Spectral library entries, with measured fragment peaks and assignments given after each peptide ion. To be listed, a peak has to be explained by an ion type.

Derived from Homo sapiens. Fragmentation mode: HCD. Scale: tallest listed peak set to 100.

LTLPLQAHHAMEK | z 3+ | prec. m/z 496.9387
mz 110.072 intens 13 = H immonium
mz 129.103 intens 22 = y1-H2O
mz 130.087 intens 17 = y1-NH3
mz 147.113 intens 23 = y1
mz 183.150 intens 76 = int(LP-CO)
mz 187.145 intens 80 = a2
mz 197.129 intens 62 = b2-H2O
mz 209.104 intens 12 = int(AH)
mz 211.145 intens 39 = int(LP)
mz 215.140 intens 43 = b2
mz 242.150 intens 9 = int(LQ)
mz 258.146 intens 28 = y2-H2O
mz 275.125 intens 8 = int(HH)
mz 276.155 intens 16 = y2
mz 310.213 intens 17 = b3-H2O
mz 339.203 intens 32 = int(PLQ)
mz 346.164 intens 9 = int(AHH)
mz 387.866 intens 11 = y10+++
mz 407.197 intens 22 = y3
mz 410.240 intens 13 = int(PLQA)
mz 467.221 intens 11 = y8-H2O++
mz 467.717 intens 27 = y8-NH3++
mz 469.185 intens 10 = int(HAME)
mz 476.229 intens 9 = y8++
mz 478.235 intens 33 = y4
mz 532.771 intens 26 = y9++
mz 547.298 intens 15 = int(PLQAH)
mz 572.293 intens 11 = y10-H2O++
mz 572.791 intens 16 = y10-H2O++ M+1
mz 581.297 intens 100 = y10++
mz 615.294 intens 44 = y5
mz 637.840 intens 24 = y11++
mz 684.360 intens 12 = int(PLQAHH)
mz 752.353 intens 32 = y6
mz 823.390 intens 41 = y7
mz 933.436 intens 10 = y8-H2O
mz 934.425 intens 25 = y8-NH3
mz 951.452 intens 25 = y8
mz 1064.528 intens 15 = y9
mz 1161.592 intens 14 = y10
ID confidence: very strong

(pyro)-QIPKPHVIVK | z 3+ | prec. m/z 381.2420
mz 110.072 intens 10 = H immonium
mz 129.103 intens 96 = y1-H2O
mz 130.087 intens 21 = y1-NH3
mz 147.113 intens 34 = y1
mz 185.166 intens 5 = int(VI-CO)
mz 197.129 intens 100 = a2
mz 213.160 intens 5 = int(VI)
mz 225.124 intens 3 = b2
mz 226.155 intens 30 = int(PK)
mz 235.120 intens 22 = int(PH)
mz 246.182 intens 13 = y2
mz 306.537 intens 68 = y8+++
mz 334.187 intens 11 = int(PHV)
mz 342.693 intens 8 = b6++
mz 346.728 intens 24 = y6++
mz 359.268 intens 10 = y3
mz 392.231 intens 5 = b7++
mz 410.774 intens 9 = y7++
mz 447.275 intens 10 = int(PHVI)
mz 448.771 intens 3 = b8++
mz 458.336 intens 15 = y4
mz 459.300 intens 12 = y8++
mz 546.342 intens 14 = int(PHVIV)
mz 559.338 intens 3 = int(PKPHV)
mz 595.390 intens 4 = y5
mz 672.423 intens 3 = int(PKPHVI)
mz 684.385 intens 15 = b6
mz 692.448 intens 64 = y6
mz 783.454 intens 5 = b7
ID confidence: very strong

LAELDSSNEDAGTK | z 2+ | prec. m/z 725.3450
mz 147.114 intens 3 = y1
mz 157.135 intens 44 = a2
mz 173.094 intens 7 = int(AE-CO)
mz 185.130 intens 79 = b2
mz 187.073 intens 3 = int(DA)
mz 201.089 intens 16 = int(AE)
mz 201.126 intens 9 = int(LD-CO)
mz 203.069 intens 3 = int(DS)
mz 215.142 intens 12 = int(EL-CO)
mz 225.125 intens 10 = int(EL-H2O)
mz 229.120 intens 11 = int(LD)
mz 243.136 intens 7 = int(EL)
mz 286.179 intens 3 = a3
mz 305.185 intens 15 = y3
mz 314.174 intens 77 = b3
mz 316.118 intens 7 = int(EDA)
mz 340.153 intens 11 = int(ELD-H2O)
mz 358.167 intens 3 = int(ELD)
mz 376.223 intens 25 = y4
mz 399.264 intens 8 = a4
mz 427.259 intens 4 = b4
mz 429.201 intens 9 = int(AELD)
mz 491.250 intens 19 = y5
mz 542.288 intens 3 = b5
mz 559.754 intens 3 = y11-H2O++
mz 620.294 intens 10 = y6
mz 716.337 intens 4 = precursor-H2O++
mz 734.339 intens 19 = y7
mz 803.360 intens 3 = y8-H2O
mz 821.367 intens 30 = y8
mz 890.387 intens 3 = y9-H2O
mz 908.405 intens 61 = y9
mz 1005.414 intens 9 = y10-H2O
mz 1006.405 intens 4 = y10-NH3
mz 1023.431 intens 100 = y10
mz 1118.510 intens 3 = y11-H2O
mz 1136.518 intens 42 = y11
mz 1247.549 intens 8 = y12-H2O
mz 1265.559 intens 24 = y12
mz 1336.601 intens 8 = y13
ID confidence: very strong